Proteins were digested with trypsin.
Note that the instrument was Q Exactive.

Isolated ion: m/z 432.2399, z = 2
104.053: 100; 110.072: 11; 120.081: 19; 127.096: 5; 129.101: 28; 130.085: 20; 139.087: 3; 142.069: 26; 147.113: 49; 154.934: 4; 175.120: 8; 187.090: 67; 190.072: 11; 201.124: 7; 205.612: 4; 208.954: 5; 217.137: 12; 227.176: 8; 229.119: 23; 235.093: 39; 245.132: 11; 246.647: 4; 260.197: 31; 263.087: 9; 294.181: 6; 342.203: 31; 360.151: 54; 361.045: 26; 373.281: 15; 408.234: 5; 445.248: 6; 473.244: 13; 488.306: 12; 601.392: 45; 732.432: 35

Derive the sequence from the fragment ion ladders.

From precursor m/z 432.2399 and charge 2+, the neutral mass comes to 862.465 Da.

With water plus a proton (19.018) as the starting point, the y ladder from the C-terminus reads:
y1 147.113: +128.095 = K
y2 260.197: +113.084 = L/I
y3 373.281: +113.084 = L/I
y4 488.306: +115.025 = D
y5 601.392: +113.086 = L/I
y6 732.432: +131.040 = M
MH+ minus the last y ion: 131.04 = M

This spectrum was matched to MMLDLLK, which has a computed mass of 862.466 Da. The steps do not tell L from I, so the letters chosen there are not shown by the ladders.

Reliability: very high
Marked peaks: 104.053 imm(M), 129.101 y1-H2O, 130.085 y1-NH3, 147.113 y1, 201.124 LD-CO internal, 217.137 ML-CO internal, 227.176 LL internal, 229.119 LD internal, 235.093 a2, 245.132 ML internal, 260.197 y2, 263.087 b2, 342.203 LDL internal, 373.281 y3, 473.244 MLDL internal, 488.306 y4, 601.392 y5, 732.432 y6